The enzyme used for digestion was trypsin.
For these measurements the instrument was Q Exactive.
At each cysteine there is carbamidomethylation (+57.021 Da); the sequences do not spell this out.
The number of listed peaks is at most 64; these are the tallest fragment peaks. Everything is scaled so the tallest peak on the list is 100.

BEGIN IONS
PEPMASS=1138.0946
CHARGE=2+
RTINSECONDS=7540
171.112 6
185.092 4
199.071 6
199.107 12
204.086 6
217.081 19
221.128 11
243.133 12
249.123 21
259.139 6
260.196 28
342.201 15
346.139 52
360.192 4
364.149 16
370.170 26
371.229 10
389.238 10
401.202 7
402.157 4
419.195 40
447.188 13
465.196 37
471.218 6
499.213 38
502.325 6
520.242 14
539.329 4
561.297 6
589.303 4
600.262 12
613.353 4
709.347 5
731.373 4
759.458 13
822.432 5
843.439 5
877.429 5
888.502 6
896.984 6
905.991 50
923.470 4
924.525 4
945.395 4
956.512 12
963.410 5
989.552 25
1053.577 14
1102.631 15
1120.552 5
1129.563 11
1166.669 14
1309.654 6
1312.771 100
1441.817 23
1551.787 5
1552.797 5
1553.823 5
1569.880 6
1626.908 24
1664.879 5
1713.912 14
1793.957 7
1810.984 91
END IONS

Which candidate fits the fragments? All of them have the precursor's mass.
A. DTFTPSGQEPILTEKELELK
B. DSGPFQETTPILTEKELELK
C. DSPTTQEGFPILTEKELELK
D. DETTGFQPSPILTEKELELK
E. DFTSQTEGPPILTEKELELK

DTFTPSGQEPILTEKELELK, candidate A.

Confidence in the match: 0.90
Ion assignments: 171.112 [internal-TP-CO], 185.092 [internal-PS], 199.071 [b2-H2O], 199.107 [internal-TP], 217.081 [b2], 221.128 [internal-TF-CO], 243.133 [internal-EL], 249.123 [internal-TF], 260.196 [y2], 346.139 [b3-H2O], 364.149 [b3], 370.170 [internal-PSGQ], 371.229 [y3-H2O], 389.238 [y3], 447.188 [b4-H2O], 465.196 [b4], 499.213 [internal-PSGQE], 502.325 [y4], 613.353 [y5-H2O], 759.458 [y6], 888.502 [y7], 896.984 [y16-H2O++], 905.991 [y16++], 945.395 [b9-H2O], 956.512 [y17++], 963.410 [b9], 989.552 [y8], 1102.631 [y9], 1129.563 [parent-NH3++], 1312.771 [y11], 1441.817 [y12], 1569.880 [y13], 1626.908 [y14], 1713.912 [y15], 1793.957 [y16-NH3], 1810.984 [y16]